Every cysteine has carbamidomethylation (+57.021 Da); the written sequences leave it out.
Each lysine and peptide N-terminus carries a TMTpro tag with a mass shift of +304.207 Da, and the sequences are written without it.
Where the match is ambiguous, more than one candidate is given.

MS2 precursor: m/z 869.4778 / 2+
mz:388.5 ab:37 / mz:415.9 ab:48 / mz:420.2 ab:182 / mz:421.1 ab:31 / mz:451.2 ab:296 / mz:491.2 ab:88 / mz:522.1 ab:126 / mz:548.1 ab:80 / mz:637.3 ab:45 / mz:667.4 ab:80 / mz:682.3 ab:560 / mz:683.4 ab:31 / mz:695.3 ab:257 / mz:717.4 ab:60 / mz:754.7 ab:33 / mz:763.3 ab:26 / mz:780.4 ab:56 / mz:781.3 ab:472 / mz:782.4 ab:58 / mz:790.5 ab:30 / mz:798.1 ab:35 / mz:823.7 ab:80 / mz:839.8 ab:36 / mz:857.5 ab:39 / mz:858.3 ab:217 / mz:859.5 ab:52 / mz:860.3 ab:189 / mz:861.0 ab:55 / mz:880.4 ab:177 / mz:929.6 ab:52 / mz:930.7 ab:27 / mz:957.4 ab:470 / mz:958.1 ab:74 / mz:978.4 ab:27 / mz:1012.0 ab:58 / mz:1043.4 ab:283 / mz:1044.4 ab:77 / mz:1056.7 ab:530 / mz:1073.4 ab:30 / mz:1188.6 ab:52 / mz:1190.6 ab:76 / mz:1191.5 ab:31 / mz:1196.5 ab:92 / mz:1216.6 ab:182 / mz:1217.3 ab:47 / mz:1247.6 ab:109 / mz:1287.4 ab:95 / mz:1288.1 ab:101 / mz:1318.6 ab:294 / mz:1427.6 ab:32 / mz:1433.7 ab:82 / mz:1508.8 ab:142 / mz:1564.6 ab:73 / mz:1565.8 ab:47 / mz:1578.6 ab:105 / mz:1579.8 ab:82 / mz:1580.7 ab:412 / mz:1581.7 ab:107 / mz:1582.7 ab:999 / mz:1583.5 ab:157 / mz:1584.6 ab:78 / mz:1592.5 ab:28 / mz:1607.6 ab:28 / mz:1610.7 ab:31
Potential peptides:
  DAGFYVVCAK: 99%
Elemental formula: C67[13C]14H126N14[15N]4O21S
Theoretical neutral mass: 1736.9417 Da
Matched intensity: 59%
Protein's organism: Homo sapiens
Peak labels:
682.3	y3
1056.7	b7
781.3	y4
957.4	b6
451.2	y1
1318.6	y9
1043.4	y6
695.3	b4
858.3	b5
860.3	p-H2O++
1216.6	b8
420.2	b1
880.4	y5
522.1	y2
1247.6	y8
1287.4	b9
491.2	b2
548.1	b3
667.4	a4
1044.4	y6 M+1
1190.6	y7
782.4	y4 M+1
1188.6	a8
421.1	b1 M+1
1191.5	y7 M+1
683.4	y3 M+1
763.3	y4-H2O

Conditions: Source organism: Homo sapiens. For digestion, trypsin was used. The instrument in this experiment was Orbitrap Fusion Lumos; ions were fragmented by CID. Low-resolution MS/MS; allow 0.5 m/z on fragment masses.